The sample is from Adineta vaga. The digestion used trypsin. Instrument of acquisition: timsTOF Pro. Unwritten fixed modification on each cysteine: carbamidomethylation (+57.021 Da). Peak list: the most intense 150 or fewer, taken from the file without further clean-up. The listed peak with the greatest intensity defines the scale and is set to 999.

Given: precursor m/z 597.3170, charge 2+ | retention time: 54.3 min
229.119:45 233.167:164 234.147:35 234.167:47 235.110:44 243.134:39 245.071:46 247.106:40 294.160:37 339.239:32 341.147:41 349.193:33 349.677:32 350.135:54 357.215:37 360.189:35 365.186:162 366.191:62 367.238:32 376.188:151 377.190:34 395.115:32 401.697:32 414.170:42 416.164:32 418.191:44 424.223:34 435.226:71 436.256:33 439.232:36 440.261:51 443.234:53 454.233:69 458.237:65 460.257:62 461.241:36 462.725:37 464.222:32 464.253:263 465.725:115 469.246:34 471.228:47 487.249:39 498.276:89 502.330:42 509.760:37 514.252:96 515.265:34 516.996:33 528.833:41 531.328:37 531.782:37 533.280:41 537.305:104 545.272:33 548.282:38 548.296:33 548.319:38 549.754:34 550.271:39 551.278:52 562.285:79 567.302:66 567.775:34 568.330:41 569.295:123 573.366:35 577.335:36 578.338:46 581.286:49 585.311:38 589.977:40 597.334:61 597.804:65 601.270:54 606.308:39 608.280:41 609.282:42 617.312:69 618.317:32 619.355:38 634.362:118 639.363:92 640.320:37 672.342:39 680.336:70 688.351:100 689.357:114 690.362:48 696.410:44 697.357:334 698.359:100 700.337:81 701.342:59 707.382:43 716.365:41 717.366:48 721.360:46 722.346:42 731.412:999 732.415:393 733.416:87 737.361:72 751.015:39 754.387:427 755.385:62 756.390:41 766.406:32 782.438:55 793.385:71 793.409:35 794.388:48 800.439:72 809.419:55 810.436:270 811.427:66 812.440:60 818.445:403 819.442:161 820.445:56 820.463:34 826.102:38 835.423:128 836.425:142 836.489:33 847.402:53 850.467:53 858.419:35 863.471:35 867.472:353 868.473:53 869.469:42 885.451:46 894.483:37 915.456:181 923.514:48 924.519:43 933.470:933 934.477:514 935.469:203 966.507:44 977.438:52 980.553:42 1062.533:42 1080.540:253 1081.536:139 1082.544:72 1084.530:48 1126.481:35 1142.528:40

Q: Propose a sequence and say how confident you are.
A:
1. LFDSPGIVMSK (99%)

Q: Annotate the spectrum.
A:
233.167 → a2
234.147 → y2
350.135 → int(FDS)
365.186 → y3
366.191 → y3 isotope
376.188 → b3
377.190 → b3 isotope
458.237 → y9-H2O²⁺
464.253 → y4
498.276 → int(PGIVM)
577.335 → y5
585.311 → int(PGIVMS)
634.362 → y6
731.412 → y7
732.415 → y7 isotope
733.416 → y7 2nd isotope
800.439 → y8-H2O
811.427 → b8-H2O
818.445 → y8
819.442 → y8 isotope
820.445 → y8 2nd isotope
915.456 → y9-H2O
933.470 → y9
934.477 → y9 isotope
1062.533 → y10-H2O
1080.540 → y10
1081.536 → y10 isotope
1082.544 → y10 2nd isotope
Likely also present: DLKPENILLDAQGHVK [z=3] - b2 229.119, b3 357.215, y4 440.261, b6 697.357, y7 754.387, b7 810.436, y8 867.472, b8 923.514, y9 980.553